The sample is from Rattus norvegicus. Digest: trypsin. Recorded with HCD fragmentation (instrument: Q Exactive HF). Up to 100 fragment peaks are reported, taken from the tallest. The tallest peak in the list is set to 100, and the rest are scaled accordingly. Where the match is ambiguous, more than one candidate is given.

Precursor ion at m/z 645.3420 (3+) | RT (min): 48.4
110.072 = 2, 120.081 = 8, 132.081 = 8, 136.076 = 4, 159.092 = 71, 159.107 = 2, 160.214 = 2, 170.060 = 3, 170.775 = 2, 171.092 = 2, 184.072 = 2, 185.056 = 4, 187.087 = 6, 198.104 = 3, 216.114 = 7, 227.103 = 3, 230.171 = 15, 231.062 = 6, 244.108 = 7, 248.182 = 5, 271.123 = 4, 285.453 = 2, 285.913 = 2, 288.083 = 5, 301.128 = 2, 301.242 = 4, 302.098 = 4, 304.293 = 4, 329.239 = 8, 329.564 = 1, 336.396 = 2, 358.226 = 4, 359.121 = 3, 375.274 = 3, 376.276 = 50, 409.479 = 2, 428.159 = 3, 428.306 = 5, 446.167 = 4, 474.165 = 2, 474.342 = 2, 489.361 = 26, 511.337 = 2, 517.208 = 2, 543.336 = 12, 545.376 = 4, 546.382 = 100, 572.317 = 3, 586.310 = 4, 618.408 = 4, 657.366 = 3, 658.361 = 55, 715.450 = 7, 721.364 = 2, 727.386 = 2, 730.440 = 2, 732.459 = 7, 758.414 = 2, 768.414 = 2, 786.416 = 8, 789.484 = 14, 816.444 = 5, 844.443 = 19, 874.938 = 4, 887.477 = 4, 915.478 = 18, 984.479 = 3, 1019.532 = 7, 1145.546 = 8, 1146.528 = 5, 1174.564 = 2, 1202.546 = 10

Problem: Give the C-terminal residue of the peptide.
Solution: Lysine (K).

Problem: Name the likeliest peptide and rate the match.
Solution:
1. (tmt)-VVDDWAN(deam)DGWGLK(tmt) (confidence 0.95)

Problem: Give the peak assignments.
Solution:
immonium W: 159.092
int(GW-CO): 216.114
tag ion: 230.171
int(DD): 231.062
int(GW): 244.108
int(N(deam)DG): 288.083
int(GWG): 301.128
a1: 301.242
int(AN(deam)D): 302.098
b1: 329.239
y4-NH3²⁺: 358.226
int(AN(deam)DG): 359.121
y1: 376.276
b2: 428.306
int(N(deam)DGW): 474.165
y2: 489.361
b3: 543.336
y3: 546.382
b4: 658.361
y4: 732.459
y5: 789.484
a5: 816.444
b5: 844.443
y6-NH3: 887.477
b6: 915.478
y7: 1019.532
b8: 1145.546
a9: 1174.564
b9: 1202.546

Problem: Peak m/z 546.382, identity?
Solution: Peak m/z 546.382 -> y3: the last 3 residues (GLK), charge 1+.

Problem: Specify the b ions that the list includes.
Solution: b1, b2, b3, b4, b5, b6, b8 and b9.

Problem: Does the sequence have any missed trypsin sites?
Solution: No.

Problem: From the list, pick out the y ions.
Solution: y1, y2, y3, y4, y5 and y7.